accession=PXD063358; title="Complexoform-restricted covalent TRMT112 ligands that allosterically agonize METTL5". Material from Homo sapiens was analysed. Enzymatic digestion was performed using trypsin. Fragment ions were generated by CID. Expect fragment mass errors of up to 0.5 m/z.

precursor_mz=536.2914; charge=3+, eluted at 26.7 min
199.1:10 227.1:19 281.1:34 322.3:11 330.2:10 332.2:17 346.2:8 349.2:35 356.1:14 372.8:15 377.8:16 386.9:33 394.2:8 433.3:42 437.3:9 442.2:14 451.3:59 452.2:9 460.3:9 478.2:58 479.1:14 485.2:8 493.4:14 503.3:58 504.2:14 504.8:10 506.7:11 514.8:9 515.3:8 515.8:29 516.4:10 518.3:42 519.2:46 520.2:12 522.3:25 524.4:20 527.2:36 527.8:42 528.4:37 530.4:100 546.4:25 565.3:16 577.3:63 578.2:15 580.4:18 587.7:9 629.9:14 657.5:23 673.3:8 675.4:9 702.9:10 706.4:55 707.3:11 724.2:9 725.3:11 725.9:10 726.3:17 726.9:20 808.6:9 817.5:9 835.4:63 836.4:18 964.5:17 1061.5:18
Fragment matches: [(322.3, "b3^2+"), (332.2, "y3-NH3"), (349.2, "y3"), (386.9, "b4^2+"), (433.3, "b1"), (451.3, "b5^2+"), (478.2, "y4"), (479.1, "y4 isotope"), (515.8, "b6^2+"), (518.3, "a2"), (528.4, "b2-H2O"), (530.4, "p-H2O^3+"), (546.4, "b2"), (565.3, "b7^2+"), (577.3, "y5"), (578.2, "y5 isotope"), (587.7, "y10^2+"), (629.9, "b8^2+"), (673.3, "b9^2+"), (706.4, "y6"), (707.3, "y6 isotope"), (835.4, "y7"), (836.4, "y7 isotope"), (964.5, "y8"), (1061.5, "y9")]
ID: [TMTpro]-KLPEEEVESSR
Match confidence: very likely, 90%
Close rivals: K[TMTpro]LPEEEVESSR, long shot, 5%
Mods: a TMTpro tag on the N-terminus; Chemical formula: C62[13C]7H116N16[15N]2O25; Theoretical neutral mass: 1605.8535 Da; Precursor error: -0.7 ppm; Share of listed intensity explained: 56%; Cleavages seen: 9 of 10; Protein match: Pericentriolar material 1 protein (PCM1, Q15154)